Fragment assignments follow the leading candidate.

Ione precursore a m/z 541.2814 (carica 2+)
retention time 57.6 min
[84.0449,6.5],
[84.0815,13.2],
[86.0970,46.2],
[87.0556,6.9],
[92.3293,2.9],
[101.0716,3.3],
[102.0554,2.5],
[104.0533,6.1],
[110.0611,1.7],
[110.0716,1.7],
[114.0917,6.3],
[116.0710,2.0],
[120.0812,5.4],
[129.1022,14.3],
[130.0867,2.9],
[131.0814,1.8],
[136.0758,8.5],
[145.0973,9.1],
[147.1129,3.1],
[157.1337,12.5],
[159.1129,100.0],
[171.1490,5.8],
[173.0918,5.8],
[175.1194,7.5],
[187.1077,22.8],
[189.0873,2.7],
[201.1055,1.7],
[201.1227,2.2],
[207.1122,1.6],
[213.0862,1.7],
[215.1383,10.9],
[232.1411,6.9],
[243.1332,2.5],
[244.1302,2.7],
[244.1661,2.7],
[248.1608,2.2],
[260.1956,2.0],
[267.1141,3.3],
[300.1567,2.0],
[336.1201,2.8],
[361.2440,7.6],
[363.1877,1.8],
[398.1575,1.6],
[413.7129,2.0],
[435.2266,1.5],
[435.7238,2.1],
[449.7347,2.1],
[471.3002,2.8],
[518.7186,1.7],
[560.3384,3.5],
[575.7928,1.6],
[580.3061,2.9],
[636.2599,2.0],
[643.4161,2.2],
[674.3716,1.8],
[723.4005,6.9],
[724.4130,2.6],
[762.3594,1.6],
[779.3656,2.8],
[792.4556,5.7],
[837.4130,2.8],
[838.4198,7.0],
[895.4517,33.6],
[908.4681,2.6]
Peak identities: y1 147.1129, y2 260.1956, y3 361.2440, y5 560.3384, y6 723.4005, y7 838.4198, y8 895.4517, b2 187.1077, b3 244.1302, y1-H2O 129.1022, y1-NH3 130.0867, a2 159.1129, int(TL) 215.1383, int(GDY) 336.1201, Q-NH3 immonium 84.0449, K-NH3 immonium 84.0815, L/I immonium 86.0970, Q immonium 101.0716, Y immonium 136.0758
Call: SVGDYAQTLK 99%
Modifications: none
Elemental formula: C47H76N12O17
Calculated monoisotopic mass: 1080.5451 Da
Intensity explained: 66%
Backbone bonds with an ion: 7 of 9
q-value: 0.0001
Organism: Mus musculus
Residues whose order the peaks leave open: S1-V2, A6-Q7

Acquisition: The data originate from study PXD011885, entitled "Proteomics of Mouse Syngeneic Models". Species sampled: Mus musculus. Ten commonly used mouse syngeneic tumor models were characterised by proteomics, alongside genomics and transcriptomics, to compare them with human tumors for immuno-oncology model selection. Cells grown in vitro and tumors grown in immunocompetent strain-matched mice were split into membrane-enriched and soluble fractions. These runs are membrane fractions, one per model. Digestion protease: trypsin. The spectra come from Q Exactive, and fragmentation was by HCD.